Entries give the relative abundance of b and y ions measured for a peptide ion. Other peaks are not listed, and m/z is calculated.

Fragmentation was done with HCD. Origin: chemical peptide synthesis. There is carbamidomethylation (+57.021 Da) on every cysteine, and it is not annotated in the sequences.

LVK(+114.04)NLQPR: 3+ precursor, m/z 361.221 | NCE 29
- 136.59 (3) <y2++>,
- 175.12 (38) <y1>,
- 213.16 (10) <b2>,
- 257.16 (2) <y4++>,
- 272.17 (100) <y2>,
- 400.23 (23) <y3>,
- 455.30 (5) <b3>,
- 513.31 (12) <y4>,
- 569.34 (5) <b4>,
- 627.36 (18) <y5>

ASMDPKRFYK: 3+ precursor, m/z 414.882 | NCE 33
- 147.11 (23) <y1>,
- 159.08 (9) <b2>,
- 310.18 (3) <y2>,
- 371.22 (2) <y5++>,
- 419.75 (100) <y6++>,
- 457.24 (3) <y3>,
- 477.26 (7) <y7++>,
- 542.78 (7) <y8++>,
- 586.30 (15) <y9++>,
- 613.35 (11) <y4>,
- 741.44 (14) <y5>,
- 838.49 (42) <y6>,
- 953.52 (9) <y7>

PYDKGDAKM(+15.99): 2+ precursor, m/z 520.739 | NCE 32
- 166.05 (100) <y1>,
- 261.12 (21) <b2>,
- 294.15 (20) <y2>,
- 333.17 (6) <y6++>,
- 365.19 (28) <y3>,
- 376.15 (39) <b3>,
- 390.68 (5) <y7++>,
- 438.22 (29) <b8++>,
- 472.21 (22) <y8++>,
- 480.21 (13) <y4>,
- 504.25 (15) <b4>,
- 537.23 (25) <y5>,
- 561.27 (6) <b5>,
- 665.33 (26) <y6>,
- 676.29 (31) <b6>,
- 747.33 (20) <b7>,
- 780.36 (58) <y7>,
- 875.43 (26) <b8>,
- 943.42 (34) <y8>

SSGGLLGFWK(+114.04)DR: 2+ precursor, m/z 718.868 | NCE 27
- 175.07 (2) <b2>,
- 175.12 (8) <y1>,
- 289.11 (9) <b4>,
- 290.15 (5) <y2>,
- 402.20 (17) <b5>,
- 515.28 (11) <b6>,
- 518.27 (7) <y7++>,
- 532.28 (9) <y3>,
- 572.30 (3) <b7>,
- 574.30 (4) <b10++>,
- 574.81 (4) <y8++>,
- 603.32 (5) <y9++>,
- 631.84 (8) <y10++>,
- 718.36 (78) <y4>,
- 719.37 (53) <b8>,
- 865.43 (19) <y5>,
- 905.45 (2) <b9>,
- 922.45 (100) <y6>,
- 1035.54 (50) <y7>,
- 1147.59 (8) <b10>,
- 1148.62 (7) <y8>,
- 1262.66 (4) <y10>

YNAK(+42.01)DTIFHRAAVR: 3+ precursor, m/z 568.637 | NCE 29
- 175.12 (3) <y1>,
- 278.11 (17) <b2>,
- 349.15 (6) <b3>,
- 355.21 (3) <y6++>,
- 428.75 (7) <y7++>,
- 485.29 (3) <y8++>,
- 535.81 (23) <y9++>,
- 593.33 (45) <y10++>,
- 678.38 (34) <y11++>,
- 713.90 (100) <y12++>,
- 770.92 (36) <y13++>

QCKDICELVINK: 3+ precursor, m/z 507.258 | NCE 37
- 147.11 (28) <y1>,
- 237.16 (2) <y4++>,
- 261.16 (100) <y2>,
- 266.61 (2) <b4++>,
- 289.10 (5) <b2>,
- 323.15 (2) <b5++>,
- 358.22 (1) <y6++>,
- 374.24 (58) <y3>,
- 403.17 (20) <b6++>,
- 467.69 (4) <b7++>,
- 473.31 (45) <y4>,
- 524.23 (1) <b8++>,
- 532.22 (10) <b4>,
- 586.39 (22) <y5>,
- 616.34 (1) <y10++>,
- 645.30 (9) <b5>,
- 715.43 (13) <y6>,
- 875.47 (4) <y7>,
- 934.38 (3) <b7>

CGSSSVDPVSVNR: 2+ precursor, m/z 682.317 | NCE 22
- 175.12 (3) <y1>,
- 218.06 (16) <b2>,
- 289.16 (12) <y2>,
- 305.09 (25) <b3>,
- 388.23 (4) <y3>,
- 392.12 (12) <b4>,
- 475.26 (29) <y4>,
- 479.16 (15) <b5>,
- 578.22 (15) <b6>,
- 671.38 (95) <y6>,
- 693.25 (62) <b7>,
- 786.41 (100) <y7>,
- 885.48 (41) <y8>,
- 889.37 (19) <b9>,
- 972.51 (38) <y9>,
- 1059.54 (35) <y10>,
- 1075.47 (6) <b11>,
- 1146.57 (13) <y11>,
- 1189.52 (4) <b12>

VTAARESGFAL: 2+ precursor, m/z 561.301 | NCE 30
- 132.10 (47) <y1>,
- 201.12 (31) <b2>,
- 203.14 (66) <y2>,
- 272.16 (1) <b3>,
- 350.21 (2) <y3>,
- 386.70 (3) <b8++>,
- 460.24 (12) <b9++>,
- 461.24 (2) <y9++>,
- 495.75 (6) <b10++>,
- 499.30 (5) <b5>,
- 511.77 (2) <y10++>,
- 628.34 (4) <b6>,
- 715.37 (7) <b7>,
- 772.39 (34) <b8>,
- 779.40 (6) <y7>,
- 850.44 (14) <y8>,
- 919.46 (100) <b9>,
- 921.48 (70) <y9>,
- 990.50 (56) <b10>,
- 1022.53 (23) <y10>

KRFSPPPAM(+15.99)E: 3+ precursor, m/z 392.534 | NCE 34
- 148.06 (51) <y1>,
- 216.64 (1) <b3++>,
- 260.16 (3) <b4++>,
- 285.20 (2) <b2>,
- 295.10 (14) <y2>,
- 308.68 (46) <b5++>,
- 357.21 (100) <b6++>,
- 405.73 (39) <b7++>,
- 441.25 (52) <b8++>,
- 463.19 (1) <y4>,
- 514.77 (2) <b9++>,
- 519.30 (9) <b4>,
- 560.24 (1) <y5>,
- 616.36 (12) <b5>,
- 713.41 (4) <b6>,
- 881.50 (6) <b8>

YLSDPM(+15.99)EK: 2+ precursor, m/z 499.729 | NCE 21
- 147.11 (2) <y1>,
- 277.15 (40) <b2>,
- 364.19 (3) <b3>,
- 418.20 (2) <y7++>,
- 479.21 (4) <b4>,
- 520.24 (20) <y4>,
- 635.27 (4) <y5>,
- 722.30 (100) <y6>,
- 723.30 (25) <b6>,
- 835.39 (8) <y7>

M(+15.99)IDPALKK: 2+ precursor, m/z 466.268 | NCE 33
- 147.11 (39) <y1>,
- 261.13 (20) <b2>,
- 275.21 (28) <y2>,
- 278.69 (3) <y5++>,
- 376.15 (22) <b3>,
- 388.29 (13) <y3>,
- 459.33 (6) <y4>,
- 473.21 (1) <b4>,
- 544.24 (7) <b5>,
- 556.38 (100) <y5>,
- 657.33 (5) <b6>,
- 671.41 (39) <y6>,
- 784.49 (4) <y7>,
- 785.42 (2) <b7>

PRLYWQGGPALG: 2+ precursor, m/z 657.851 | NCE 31
- 189.12 (36) <y2>,
- 254.16 (13) <b2>,
- 260.16 (2) <y3>,
- 357.21 (26) <y4>,
- 367.25 (7) <b3>,
- 414.23 (6) <y5>,
- 422.73 (5) <b6++>,
- 451.24 (3) <b7++>,
- 479.75 (40) <b8++>,
- 528.27 (45) <b9++>,
- 530.31 (26) <b4>,
- 563.79 (57) <b10++>,
- 599.31 (5) <y7>,
- 620.34 (9) <b11++>,
- 716.39 (28) <b5>,
- 785.39 (2) <y8>,
- 844.45 (53) <b6>,
- 901.47 (24) <b7>,
- 958.49 (100) <b8>,
- 1126.58 (88) <b10>